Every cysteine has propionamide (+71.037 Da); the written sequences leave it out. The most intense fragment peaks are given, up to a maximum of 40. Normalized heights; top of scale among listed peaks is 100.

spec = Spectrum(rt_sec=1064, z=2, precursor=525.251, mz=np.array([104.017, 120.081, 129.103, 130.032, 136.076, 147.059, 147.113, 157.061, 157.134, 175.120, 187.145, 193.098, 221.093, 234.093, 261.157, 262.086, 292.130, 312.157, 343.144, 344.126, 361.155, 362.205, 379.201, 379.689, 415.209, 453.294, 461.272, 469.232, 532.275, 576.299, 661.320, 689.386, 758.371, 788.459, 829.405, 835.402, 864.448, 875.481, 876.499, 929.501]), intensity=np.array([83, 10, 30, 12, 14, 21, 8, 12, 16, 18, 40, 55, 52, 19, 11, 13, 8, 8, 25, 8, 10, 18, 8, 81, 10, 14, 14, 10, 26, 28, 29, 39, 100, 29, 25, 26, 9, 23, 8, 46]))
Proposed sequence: GYAPEEIDR
How sure: 99%
PTMs: none; Elemental formula: C45H68N12O17; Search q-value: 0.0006; From protein: Nucleotidyltransferase domain-containing protein (GFC01_00810, A0A6N7ILI4); Residues: 82-90; Observed mass: 1048.487 Da
Assigned peaks: 175.120: y1 | 532.275: y4 | 661.320: y5 | 758.371: y6 | 379.689: y6^2 | 829.405: y7 | 415.209: y7^2 | 221.093: b2 | 292.130: b3 | 193.098: a2 | 469.232: internal-PEEI | 136.076: imm(Y)
Likely interfering peptide: CSVIDVTNK, charge 2, m/z 525.27; its peaks: 147.113: y1 | 261.157: y2 | 262.086: b2 | 361.155: b3 | 362.205: y3 | 461.272: y4 | 576.299: y5 | 689.386: y6 | 788.459: y7 | 875.481: y8

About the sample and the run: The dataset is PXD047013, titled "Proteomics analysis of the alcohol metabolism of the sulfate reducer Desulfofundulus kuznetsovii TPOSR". Organism of origin: Desulfofundulus sp. TPOSR. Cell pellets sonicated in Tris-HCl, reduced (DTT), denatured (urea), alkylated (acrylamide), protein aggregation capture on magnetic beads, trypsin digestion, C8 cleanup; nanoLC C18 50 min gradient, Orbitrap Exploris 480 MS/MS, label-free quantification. Sample details: strain: TPOSR (DSM 110707); genome: GCF_011393055.1; material: cells; treatment: lactate (20 mM) as electron donor; time: mid-exponential phase. The proteins underwent trypsin digestion. Spectra were recorded on Orbitrap Exploris 480 using HCD fragmentation.